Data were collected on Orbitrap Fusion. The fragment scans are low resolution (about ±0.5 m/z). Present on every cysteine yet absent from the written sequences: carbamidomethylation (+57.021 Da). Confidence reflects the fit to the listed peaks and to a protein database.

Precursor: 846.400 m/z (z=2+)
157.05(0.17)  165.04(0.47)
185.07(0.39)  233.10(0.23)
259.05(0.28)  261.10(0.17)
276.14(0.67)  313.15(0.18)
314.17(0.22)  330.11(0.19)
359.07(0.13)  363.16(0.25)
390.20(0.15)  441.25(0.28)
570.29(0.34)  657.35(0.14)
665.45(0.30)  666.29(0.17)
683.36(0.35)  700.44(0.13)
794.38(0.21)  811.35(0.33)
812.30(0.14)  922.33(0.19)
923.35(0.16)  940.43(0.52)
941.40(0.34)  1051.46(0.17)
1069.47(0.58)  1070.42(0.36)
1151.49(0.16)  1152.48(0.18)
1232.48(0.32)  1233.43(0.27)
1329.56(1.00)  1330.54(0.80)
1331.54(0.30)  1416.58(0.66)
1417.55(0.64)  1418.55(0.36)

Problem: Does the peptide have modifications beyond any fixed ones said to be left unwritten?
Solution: Yes, a heavy SILAC label on R13.

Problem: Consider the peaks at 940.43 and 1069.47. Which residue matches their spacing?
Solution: Gap: 129.04 | Match: glutamate (E) | Residue mass: 129.04

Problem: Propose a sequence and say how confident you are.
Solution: FQSPYEEQLEQQR(+10), confident

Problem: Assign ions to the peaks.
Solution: 185.07 is y1+, 259.05 is b2-NH3+, 276.14 is b2+, 313.15 is y2+, 363.16 is b3+, 441.25 is y3+, 570.29 is y4+, 665.45 is y10++, 683.36 is y5+, 794.38 is y6-NH3+, 811.35 is y6+, 812.30 is y6+ M+1, 922.33 is y7-H2O+, 940.43 is y7+, 941.40 is y7+ M+1, 1051.46 is y8-H2O+, 1069.47 is y8+, 1070.42 is y8+ M+1, 1232.48 is y9+, 1233.43 is y9+ M+1, 1329.56 is y10+, 1330.54 is y10+ M+1, 1416.58 is y11+, 1417.55 is y11+ M+1

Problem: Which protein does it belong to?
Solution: Golgi integral membrane protein 4 (GOLIM4, O00461), residues 403 to 415.

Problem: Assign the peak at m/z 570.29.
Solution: The ion observed at m/z 570.29 is y4+. It represents the last 4 residues (EQQR), charge 1+.